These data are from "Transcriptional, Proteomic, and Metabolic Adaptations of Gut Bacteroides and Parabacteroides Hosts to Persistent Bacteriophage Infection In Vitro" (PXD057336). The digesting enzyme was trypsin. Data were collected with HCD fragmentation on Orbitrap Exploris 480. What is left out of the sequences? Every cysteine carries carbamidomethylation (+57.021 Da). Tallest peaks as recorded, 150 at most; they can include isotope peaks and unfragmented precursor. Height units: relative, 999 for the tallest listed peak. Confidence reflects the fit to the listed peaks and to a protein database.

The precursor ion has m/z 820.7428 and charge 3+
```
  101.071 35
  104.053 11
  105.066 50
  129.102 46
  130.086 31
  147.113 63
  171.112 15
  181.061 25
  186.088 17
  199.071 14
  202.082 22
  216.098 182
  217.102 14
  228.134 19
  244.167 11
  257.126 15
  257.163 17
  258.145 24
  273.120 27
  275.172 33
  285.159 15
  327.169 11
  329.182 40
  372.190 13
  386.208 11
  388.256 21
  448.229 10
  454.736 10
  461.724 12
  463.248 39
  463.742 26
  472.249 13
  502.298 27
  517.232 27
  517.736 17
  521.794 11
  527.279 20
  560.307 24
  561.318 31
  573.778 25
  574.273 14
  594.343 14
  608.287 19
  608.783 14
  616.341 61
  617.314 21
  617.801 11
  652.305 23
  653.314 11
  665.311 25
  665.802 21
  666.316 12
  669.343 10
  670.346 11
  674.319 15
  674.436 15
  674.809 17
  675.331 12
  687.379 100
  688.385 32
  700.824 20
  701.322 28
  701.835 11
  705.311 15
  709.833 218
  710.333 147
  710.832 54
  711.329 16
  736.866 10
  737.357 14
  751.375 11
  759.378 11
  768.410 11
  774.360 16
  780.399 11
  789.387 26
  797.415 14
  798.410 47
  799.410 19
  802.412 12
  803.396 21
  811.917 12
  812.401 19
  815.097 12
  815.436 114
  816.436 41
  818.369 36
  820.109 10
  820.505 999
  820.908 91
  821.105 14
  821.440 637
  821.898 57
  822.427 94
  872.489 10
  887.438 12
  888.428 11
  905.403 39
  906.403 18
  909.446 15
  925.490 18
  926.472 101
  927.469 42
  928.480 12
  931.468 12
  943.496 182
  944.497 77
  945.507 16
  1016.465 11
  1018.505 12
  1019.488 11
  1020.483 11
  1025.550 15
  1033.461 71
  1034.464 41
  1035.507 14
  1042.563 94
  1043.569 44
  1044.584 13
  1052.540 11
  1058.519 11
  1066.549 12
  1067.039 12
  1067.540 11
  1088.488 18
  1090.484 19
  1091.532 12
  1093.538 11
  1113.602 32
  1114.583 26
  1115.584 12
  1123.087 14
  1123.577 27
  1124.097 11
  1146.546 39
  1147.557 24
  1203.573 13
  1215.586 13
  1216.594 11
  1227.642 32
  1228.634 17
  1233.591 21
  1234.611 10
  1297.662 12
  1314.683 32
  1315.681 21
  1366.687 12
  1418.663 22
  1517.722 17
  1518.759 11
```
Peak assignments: immonium Q = 101.07 | immonium M = 104.05 | y1-H2O = 129.10 | y1-NH3 = 130.09 | y1 = 147.11 | int. AV = 171.11 | int. NA = 186.09 | b2-NH3 = 199.07 | int. SN = 202.08 | b2 = 216.10 | b2 isotope = 217.10 | int. VQ = 228.13 | int. QQ = 257.13 | y2-H2O = 257.16 | y2-NH3 = 258.15 | int. SNA = 273.12 | y2 = 275.17 | b3 = 329.18 | int. SNAV = 372.19 | y3 = 388.26 | y8-NH3++ = 463.74 | y8++ = 472.25 | y4 = 502.30 | b9++ = 517.23 | b9++ isotope = 517.74 | b10++ = 573.78 | b11-H2O++ = 608.29 | b11-H2O++ isotope = 608.78 | y5 = 616.34 | b12-H2O++ = 665.31 | b12-NH3++ = 665.80 | y6-NH3 = 670.35 | b12++ = 674.32 | y6 = 687.38 | y6 isotope = 688.39 | b13-H2O++ = 700.82 | b13-NH3++ = 701.32 | b13++ = 709.83 | b13++ isotope = 710.33 | b13++ 2nd isotope = 710.83 | b13++ 3rd isotope = 711.33 | b7 = 774.36 | y7-NH3 = 798.41 | y7-NH3 isotope = 799.41 | y7 = 815.44 | y7 isotope = 816.44 | b8 = 905.40 | b8 isotope = 906.40 | y8-NH3 = 926.47 | y8-NH3 isotope = 927.47 | y8-NH3 2nd isotope = 928.48 | y8 = 943.50 | y8 isotope = 944.50 | y8 2nd isotope = 945.51 | b9 = 1033.46 | b9 isotope = 1034.46 | y9 = 1042.56 | y9 isotope = 1043.57 | b20++ = 1093.54 | y10 = 1113.60 | b10 = 1146.55 | b10 isotope = 1147.56 | y11 = 1227.64 | y12 = 1314.68 | y12 isotope = 1315.68 | b13 = 1418.66 | b14 = 1517.72
Top hit: SQLSDKDMQLSNAVQQANNLQK
Probability correct: 0.99
PTMs: none; Elemental formula: C100H170N32O38S; Calculated mass: 2459.2075 Da; Precursor error: -0.4 ppm; Explained intensity: 48%; Bonds covered: 17 of 21; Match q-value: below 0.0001; Measured neutral mass: 2459.207 Da; Order not shown by the fragments: S1-Q2, S4-D7